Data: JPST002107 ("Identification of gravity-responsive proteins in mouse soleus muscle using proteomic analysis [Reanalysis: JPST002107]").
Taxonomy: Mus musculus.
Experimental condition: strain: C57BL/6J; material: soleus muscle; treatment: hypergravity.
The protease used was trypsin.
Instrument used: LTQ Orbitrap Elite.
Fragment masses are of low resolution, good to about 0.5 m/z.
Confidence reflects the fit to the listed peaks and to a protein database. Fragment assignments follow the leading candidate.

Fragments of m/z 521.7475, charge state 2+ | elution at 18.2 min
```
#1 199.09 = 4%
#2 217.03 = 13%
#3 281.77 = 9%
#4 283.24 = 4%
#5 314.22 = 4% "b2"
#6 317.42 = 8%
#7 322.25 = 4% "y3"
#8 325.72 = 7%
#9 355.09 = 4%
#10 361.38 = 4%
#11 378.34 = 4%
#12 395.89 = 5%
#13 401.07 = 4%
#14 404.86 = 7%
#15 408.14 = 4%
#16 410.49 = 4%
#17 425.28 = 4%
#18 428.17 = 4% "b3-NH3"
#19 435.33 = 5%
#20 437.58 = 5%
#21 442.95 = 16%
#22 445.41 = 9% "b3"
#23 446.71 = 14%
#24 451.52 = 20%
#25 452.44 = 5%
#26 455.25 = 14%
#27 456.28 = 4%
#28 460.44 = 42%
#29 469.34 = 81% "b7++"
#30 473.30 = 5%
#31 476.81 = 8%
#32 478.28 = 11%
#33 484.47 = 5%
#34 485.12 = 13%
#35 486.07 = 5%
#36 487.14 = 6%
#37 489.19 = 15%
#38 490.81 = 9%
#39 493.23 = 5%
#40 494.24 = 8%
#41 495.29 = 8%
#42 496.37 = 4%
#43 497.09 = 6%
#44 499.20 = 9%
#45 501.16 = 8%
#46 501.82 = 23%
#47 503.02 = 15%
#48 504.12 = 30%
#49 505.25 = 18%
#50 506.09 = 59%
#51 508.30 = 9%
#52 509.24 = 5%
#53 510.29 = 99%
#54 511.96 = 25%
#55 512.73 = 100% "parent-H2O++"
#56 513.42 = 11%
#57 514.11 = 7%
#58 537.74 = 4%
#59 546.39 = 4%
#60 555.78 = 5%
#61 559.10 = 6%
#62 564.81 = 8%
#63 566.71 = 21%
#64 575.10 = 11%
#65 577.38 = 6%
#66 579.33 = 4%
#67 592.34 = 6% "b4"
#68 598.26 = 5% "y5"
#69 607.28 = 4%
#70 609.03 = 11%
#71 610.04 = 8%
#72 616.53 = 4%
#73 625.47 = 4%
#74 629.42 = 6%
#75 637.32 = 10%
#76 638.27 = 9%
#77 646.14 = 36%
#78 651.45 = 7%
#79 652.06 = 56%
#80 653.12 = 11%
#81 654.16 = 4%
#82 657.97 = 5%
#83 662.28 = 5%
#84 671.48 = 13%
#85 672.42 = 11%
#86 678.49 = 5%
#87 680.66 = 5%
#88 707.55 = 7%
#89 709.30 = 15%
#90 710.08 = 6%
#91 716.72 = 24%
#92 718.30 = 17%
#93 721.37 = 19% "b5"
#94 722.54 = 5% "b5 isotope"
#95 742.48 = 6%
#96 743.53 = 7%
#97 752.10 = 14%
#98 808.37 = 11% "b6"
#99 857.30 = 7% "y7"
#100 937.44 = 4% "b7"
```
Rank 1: K(cam)KMFESES
Match confidence: toss-up, 50%
Close rivals: (cam)-KKMFESES, long shot, 20%; KK(cam)MFESES, long shot, 15%; other, long shot, 15%
These differ only in where the modification sits.
Precursor neutral mass: 1041.480 Da